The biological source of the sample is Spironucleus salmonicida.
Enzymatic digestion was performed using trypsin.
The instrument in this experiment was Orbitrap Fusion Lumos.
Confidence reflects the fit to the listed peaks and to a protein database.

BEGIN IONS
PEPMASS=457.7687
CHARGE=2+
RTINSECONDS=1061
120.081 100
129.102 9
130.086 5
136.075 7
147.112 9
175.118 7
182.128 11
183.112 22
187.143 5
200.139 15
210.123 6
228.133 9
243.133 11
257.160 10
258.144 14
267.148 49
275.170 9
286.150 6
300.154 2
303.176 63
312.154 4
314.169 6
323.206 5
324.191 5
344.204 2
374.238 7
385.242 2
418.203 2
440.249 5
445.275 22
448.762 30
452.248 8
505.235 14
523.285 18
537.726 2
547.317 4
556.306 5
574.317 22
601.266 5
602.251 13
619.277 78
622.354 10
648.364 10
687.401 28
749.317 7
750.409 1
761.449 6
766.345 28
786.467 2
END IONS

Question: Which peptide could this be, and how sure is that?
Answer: QVLEAVQK
Assignment confidence: almost certain
Other candidates: none

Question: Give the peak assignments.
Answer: y1-H2O at 129.10; y1-NH3 at 130.09; y1 at 147.11; a2 at 200.14; b2-H2O at 210.12; b2 at 228.13; y2-H2O at 257.16; y2-NH3 at 258.14; y2 at 275.17; int(EAV) at 300.15; int(LEA) at 314.17; b3-H2O at 323.21; b3-NH3 at 324.19; y6^2 at 344.20; y3 at 374.24; y4 at 445.28; precursor-H2O^2 at 448.76; b4-H2O at 452.25; b5-H2O at 523.29; y5-H2O at 556.31; y5 at 574.32; b6-H2O at 622.35; y6 at 687.40; b7-H2O at 750.41; y7 at 786.47
Looks chimeric with: FFNSDQR, 2+, precursor 457.21. Ions: y1 at 175.12; y2 at 303.18; y3 at 418.20; y4 at 505.24; y5 at 619.28; y6 at 766.35